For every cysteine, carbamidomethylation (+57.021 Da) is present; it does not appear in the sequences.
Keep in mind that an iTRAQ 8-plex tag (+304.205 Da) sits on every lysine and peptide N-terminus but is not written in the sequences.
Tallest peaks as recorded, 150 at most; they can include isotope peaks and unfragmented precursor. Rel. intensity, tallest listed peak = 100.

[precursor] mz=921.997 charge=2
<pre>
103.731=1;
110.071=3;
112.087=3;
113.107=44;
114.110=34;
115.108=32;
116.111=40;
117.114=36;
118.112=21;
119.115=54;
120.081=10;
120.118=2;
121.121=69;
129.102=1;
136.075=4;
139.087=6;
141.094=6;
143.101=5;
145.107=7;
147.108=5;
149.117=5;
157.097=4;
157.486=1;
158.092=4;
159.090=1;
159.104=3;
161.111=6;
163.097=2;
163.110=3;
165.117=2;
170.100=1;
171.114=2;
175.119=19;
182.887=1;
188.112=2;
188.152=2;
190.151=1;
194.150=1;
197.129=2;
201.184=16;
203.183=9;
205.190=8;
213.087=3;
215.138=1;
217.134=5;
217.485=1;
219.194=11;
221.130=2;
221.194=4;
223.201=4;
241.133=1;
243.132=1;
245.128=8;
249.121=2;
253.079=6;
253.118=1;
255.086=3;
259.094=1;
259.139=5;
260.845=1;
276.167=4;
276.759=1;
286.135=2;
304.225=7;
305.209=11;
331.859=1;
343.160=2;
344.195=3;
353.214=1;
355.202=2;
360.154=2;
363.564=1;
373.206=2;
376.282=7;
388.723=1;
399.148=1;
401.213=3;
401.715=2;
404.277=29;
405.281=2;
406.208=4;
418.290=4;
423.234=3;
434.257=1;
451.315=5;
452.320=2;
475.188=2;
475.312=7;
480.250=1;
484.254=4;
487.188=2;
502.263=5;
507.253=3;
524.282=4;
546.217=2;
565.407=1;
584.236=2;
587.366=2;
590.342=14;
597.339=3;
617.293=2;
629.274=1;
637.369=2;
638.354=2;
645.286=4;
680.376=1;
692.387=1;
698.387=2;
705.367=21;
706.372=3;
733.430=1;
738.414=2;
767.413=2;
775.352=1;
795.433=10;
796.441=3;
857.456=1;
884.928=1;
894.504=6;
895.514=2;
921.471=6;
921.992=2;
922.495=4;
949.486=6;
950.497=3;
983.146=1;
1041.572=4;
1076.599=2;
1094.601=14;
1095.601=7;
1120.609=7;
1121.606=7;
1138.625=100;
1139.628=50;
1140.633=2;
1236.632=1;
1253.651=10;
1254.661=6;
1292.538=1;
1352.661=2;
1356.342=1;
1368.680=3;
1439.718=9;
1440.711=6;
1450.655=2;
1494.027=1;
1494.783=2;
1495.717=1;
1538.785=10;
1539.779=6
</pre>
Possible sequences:
1) VAN(+0.98)DPFVGTLTFTR: 99%
Chemical formula: C77[13C]7H131N20[15N]O25 | Calculated mass: 1841.9830 Da | Matched intensity: 72% | Protein: Elongation factor G, mitochondrial (PHATRDRAFT_11189, B7FVU7) | Taxon: Phaeodactylum tricornutum | Measured neutral mass: 1841.979 Da | Residues the ladder does not order: none
Matched peaks:
m/z 175.119: y1
m/z 276.167: y2
m/z 423.234: y3
m/z 524.282: y4
m/z 637.369: y5
m/z 738.414: y6
m/z 795.433: y7
m/z 894.504: y8
m/z 1041.572: y9
m/z 1138.625: y10
m/z 1253.651: y11
m/z 1368.680: y12
m/z 1439.718: y13
m/z 404.277: b1
m/z 475.312: b2
m/z 590.342: b3
m/z 705.367: b4
m/z 949.486: b6
m/z 158.092: y1-NH3
m/z 259.139: y2-NH3
m/z 406.208: y3-NH3
m/z 507.253: y4-NH3
m/z 1120.609: y10-H2O
m/z 1121.606: y10-NH3
m/z 1236.632: y11-NH3
m/z 376.282: a1
m/z 921.992: precursor++
m/z 129.102: int. VG-CO
m/z 157.097: int. VG
m/z 197.129: int. TL-H2O
m/z 213.087: int. DP
m/z 215.138: int. TL
m/z 217.134: int. PF-CO
m/z 221.130: int. TF-CO
m/z 245.128: int. PF
m/z 249.121: int. TF
m/z 344.195: int. PFV
m/z 360.154: int. DPF
m/z 373.206: int. GTLT
m/z 399.148: int. AN(+0.98)DP
m/z 502.263: int. PFVGT
m/z 112.087: imm(R-NH3)
m/z 113.107: tag reporter
m/z 114.110: tag reporter
m/z 115.108: tag reporter
m/z 116.111: tag reporter
m/z 117.114: tag reporter
m/z 118.112: tag reporter
m/z 119.115: tag reporter
m/z 120.118: tag reporter
m/z 121.121: tag reporter
m/z 405.281: b1 13C
m/z 706.372: b4 13C
m/z 796.441: y7 13C
m/z 895.514: y8 13C
m/z 950.497: b6 13C
m/z 1139.628: y10 13C
m/z 1140.633: y10 13C2
m/z 1254.661: y11 13C
m/z 1440.711: y13 13C

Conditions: The material is from Phaeodactylum tricornutum. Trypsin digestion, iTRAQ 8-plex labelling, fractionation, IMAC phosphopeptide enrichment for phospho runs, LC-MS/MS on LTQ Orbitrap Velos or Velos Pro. Conditions of this sample: material: cells. Enzyme: trypsin. Analysis was carried out on LTQ Orbitrap Velos.